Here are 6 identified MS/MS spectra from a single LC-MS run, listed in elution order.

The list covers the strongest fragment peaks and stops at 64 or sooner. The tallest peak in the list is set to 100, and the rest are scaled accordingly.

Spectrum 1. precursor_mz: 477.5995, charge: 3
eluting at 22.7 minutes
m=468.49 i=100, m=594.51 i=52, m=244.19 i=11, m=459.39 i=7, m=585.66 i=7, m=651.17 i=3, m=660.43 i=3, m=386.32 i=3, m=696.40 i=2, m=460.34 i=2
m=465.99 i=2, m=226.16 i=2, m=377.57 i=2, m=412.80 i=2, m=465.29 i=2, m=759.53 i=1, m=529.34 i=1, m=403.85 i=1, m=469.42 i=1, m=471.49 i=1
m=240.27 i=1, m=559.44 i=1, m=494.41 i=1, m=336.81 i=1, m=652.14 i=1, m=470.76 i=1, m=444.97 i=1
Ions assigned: 244.19 (y2 +PK), 660.43 (y6), 759.53 (y7 +V), 594.51 (b11²⁺), 226.16 (y2-H2O)
Possible sequences:
* KKENTAVTSIDPK, 0.99
Precursor error: -0.7 ppm
Intensity explained: 32%
Organism: Bacteroides thetaiotaomicron

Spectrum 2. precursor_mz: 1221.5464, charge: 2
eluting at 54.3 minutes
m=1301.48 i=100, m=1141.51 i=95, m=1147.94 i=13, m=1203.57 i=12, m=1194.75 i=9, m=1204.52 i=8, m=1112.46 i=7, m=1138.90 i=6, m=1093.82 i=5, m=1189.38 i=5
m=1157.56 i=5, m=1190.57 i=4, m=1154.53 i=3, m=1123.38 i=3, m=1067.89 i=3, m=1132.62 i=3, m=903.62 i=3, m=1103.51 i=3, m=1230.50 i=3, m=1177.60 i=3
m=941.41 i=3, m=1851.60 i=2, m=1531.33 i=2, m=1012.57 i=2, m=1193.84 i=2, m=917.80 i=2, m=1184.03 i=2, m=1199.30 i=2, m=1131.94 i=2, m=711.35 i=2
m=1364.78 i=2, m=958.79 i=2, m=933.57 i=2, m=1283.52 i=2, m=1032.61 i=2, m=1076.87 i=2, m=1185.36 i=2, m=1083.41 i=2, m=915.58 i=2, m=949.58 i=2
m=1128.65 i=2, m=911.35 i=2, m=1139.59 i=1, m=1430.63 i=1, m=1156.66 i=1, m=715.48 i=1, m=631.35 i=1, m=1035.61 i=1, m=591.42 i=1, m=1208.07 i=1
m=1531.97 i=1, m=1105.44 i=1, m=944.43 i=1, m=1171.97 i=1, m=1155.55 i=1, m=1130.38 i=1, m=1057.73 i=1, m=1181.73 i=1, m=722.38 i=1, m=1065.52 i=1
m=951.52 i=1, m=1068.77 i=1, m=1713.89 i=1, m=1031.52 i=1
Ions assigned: 1230.50 (y13), 1301.48 (y14 +A), 1012.57 (b11), 1141.51 (b12 +E), 1851.60 (b20), 1123.38 (b12-H2O), 1194.75 (b13-H2O)
Possible sequences:
* AAAEAPAEEATEAPAEEAAATEAAAE, 0.90
Precursor error: +2.6 ppm
Intensity explained: 59%
Organism: Bacteroides thetaiotaomicron

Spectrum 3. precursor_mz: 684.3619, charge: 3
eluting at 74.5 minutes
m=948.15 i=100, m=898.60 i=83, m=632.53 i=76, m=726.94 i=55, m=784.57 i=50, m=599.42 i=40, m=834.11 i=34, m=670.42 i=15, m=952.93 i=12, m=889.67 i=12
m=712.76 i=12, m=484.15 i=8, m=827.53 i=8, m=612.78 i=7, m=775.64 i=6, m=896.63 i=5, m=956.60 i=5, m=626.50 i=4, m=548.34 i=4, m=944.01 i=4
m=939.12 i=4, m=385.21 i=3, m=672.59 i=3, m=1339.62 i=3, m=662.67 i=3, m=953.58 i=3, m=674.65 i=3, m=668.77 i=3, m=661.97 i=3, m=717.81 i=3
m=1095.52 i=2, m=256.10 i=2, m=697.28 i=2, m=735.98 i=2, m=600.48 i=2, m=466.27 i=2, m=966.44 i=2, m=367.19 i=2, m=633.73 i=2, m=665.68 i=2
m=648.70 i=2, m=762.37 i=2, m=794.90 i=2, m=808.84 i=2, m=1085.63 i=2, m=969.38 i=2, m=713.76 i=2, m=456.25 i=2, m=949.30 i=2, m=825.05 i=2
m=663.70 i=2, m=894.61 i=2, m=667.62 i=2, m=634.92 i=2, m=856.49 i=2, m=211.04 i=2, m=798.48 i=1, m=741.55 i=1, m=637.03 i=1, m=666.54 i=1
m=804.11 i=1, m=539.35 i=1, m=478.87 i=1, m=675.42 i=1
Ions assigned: 599.42 (y5), 827.53 (y7 +DI), 956.60 (y8 +E), 1085.63 (y9 +E), 735.98 (y12²⁺ +HFT), 784.57 (y13²⁺ +P), 834.11 (y14²⁺ +V), 898.60 (y15²⁺ +E), 948.15 (y16²⁺ +V), 632.53 (y16³⁺), 256.10 (b3 +GVV), 385.21 (b4 +E), 966.44 (b9), 1095.52 (b10 +E), 548.34 (b10²⁺), 612.78 (b11²⁺ +E), 1339.62 (b12 +D), 670.42 (b12²⁺), 726.94 (b13²⁺ +I), 896.63 (b16²⁺ +PEL), 952.93 (b17²⁺ +L), 889.67 (y15-H2O²⁺), 939.12 (y16-H2O²⁺), 367.19 (b4-H2O), 466.27 (b5-H2O), 944.01 (b17-H2O²⁺), 600.48 (y5 M+1)
Possible sequences:
* GVVEVPHFTEEDIPELLK, 0.99
Precursor error: +0.8 ppm
Intensity explained: 85%

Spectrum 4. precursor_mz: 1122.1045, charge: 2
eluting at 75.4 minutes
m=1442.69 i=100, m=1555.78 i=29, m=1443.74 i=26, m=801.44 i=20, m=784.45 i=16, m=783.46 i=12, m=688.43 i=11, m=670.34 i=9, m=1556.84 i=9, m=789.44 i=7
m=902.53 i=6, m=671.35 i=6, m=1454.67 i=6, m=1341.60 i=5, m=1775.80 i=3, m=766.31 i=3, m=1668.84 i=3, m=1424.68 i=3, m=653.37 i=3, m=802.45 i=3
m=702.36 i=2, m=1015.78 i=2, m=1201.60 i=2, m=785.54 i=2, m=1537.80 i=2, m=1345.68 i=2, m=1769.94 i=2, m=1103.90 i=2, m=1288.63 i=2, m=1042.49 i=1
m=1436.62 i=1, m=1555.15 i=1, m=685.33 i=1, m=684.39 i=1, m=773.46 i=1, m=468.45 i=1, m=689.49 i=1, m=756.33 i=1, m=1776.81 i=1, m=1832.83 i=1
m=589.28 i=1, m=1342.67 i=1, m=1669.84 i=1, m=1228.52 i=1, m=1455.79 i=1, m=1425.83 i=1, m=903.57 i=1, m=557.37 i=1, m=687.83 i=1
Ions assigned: 789.44 (y7), 902.53 (y8 +I), 1201.60 (y11 +DAI), 1442.69 (y14 +PGS), 1668.84 (y16 +II), 801.44 (b7), 1341.60 (b13), 1454.67 (b14 +I), 1775.80 (b17 +TGY), 1424.68 (y14-H2O), 783.46 (b7-H2O), 784.45 (b7-NH3), 670.34 (b6-H2O or y6-H2O), 688.43 (b6 or y6), 1555.78 (y15 or b15), 785.54 (b7-NH3 M+1), 802.45 (b7 M+1), 903.57 (y8 M+1), 1342.67 (b13 M+1), 1425.83 (y14-H2O M+1), 1443.74 (y14 M+1), 1455.79 (b14 M+1), 1669.84 (y16 M+1), 1776.81 (b17 M+1)
Possible sequences:
* IVNFTIIPGSDAIITGYGTYK, 0.99
Precursor error: +2.6 ppm
Intensity explained: 84%

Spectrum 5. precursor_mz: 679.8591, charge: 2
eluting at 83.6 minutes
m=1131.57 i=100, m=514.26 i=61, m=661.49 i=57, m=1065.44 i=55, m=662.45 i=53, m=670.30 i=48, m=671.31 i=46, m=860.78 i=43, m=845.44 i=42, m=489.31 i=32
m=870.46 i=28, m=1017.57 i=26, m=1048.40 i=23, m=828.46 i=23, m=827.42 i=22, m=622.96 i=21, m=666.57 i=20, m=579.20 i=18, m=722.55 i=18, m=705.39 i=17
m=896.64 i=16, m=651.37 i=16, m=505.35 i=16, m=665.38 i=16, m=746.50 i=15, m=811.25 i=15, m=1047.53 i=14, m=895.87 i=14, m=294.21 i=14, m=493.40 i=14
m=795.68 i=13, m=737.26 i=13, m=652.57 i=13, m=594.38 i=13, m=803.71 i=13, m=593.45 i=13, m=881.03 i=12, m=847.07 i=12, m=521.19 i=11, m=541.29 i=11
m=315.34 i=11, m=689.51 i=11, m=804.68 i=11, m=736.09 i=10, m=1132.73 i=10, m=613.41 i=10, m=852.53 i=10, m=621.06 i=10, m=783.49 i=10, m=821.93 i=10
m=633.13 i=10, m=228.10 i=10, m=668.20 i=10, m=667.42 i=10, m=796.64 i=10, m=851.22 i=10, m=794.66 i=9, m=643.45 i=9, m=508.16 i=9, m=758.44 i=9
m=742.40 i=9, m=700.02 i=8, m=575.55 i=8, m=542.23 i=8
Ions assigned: 294.21 (y2 +KF), 514.26 (y4 +GY), 613.41 (y5 +V), 670.30 (y6 +G), 783.49 (y7 +I), 870.46 (y8 +S), 1017.57 (y9 +F), 1131.57 (y10 +N), 622.96 (y11²⁺ +I), 228.10 (b2 +NI), 489.31 (b4 +NF), 746.50 (b7 +SIG), 845.44 (b8 +V), 1065.44 (b10 +GY), 827.42 (b8-H2O), 828.46 (b8-NH3), 1047.53 (b10-H2O), 1132.73 (y10 M+1)
Possible sequences:
* NINFSIGVGYKF, 0.99
Precursor error: +0.4 ppm
Intensity explained: 43%

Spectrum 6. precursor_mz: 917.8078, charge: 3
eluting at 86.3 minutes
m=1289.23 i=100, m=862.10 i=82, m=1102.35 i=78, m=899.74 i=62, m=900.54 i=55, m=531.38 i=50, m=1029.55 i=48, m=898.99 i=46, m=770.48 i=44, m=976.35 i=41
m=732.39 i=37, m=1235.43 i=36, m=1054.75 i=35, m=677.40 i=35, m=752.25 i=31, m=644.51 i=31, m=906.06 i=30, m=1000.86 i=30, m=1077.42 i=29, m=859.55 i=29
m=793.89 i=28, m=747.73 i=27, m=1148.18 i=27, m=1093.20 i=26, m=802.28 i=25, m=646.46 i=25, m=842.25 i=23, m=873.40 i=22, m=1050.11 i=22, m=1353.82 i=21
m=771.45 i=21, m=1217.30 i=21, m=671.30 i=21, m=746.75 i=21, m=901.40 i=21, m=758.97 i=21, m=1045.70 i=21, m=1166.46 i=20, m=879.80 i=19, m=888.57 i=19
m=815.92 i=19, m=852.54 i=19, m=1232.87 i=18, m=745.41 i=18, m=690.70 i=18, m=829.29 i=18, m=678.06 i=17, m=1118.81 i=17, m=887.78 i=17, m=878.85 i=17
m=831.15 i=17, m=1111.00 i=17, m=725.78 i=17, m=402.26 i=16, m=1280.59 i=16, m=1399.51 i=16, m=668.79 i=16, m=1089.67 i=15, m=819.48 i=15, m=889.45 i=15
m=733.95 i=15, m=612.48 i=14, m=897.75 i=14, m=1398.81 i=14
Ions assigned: 402.26 (y3 +NLR), 531.38 (y4 +E), 644.51 (y5 +L), 745.41 (y6 +T), 859.55 (y7 +N), 1029.55 (y9 +IG), 1353.82 (y13), 677.40 (y13²⁺), 758.97 (y14²⁺ +Y), 802.28 (y15²⁺ +S), 888.57 (y17²⁺ +TA), 976.35 (b9), 1077.42 (b10 +T), 1235.43 (b12 +AS), 862.10 (b17²⁺), 1054.75 (b21²⁺), 1111.00 (b22²⁺ +L), 1232.87 (b24²⁺ +EN), 1289.23 (b25²⁺ +L), 1045.70 (b21-H2O²⁺)
Possible sequences:
* FLEGGMVEITASYPAGVIGNTLENLR, 0.90
Precursor error: +2.4 ppm
Intensity explained: 39%
Organism: Bacteroides thetaiotaomicron

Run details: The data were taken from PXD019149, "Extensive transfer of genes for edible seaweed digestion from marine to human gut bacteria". organism=Bacteroides thetaiotaomicron. Experimental condition: strain: 3731. The protein sample was treated with trypsin for digestion. Note that the data were acquired on LTQ Orbitrap Classic with CID fragmentation. Fragment m/z values are accurate only to about 0.5.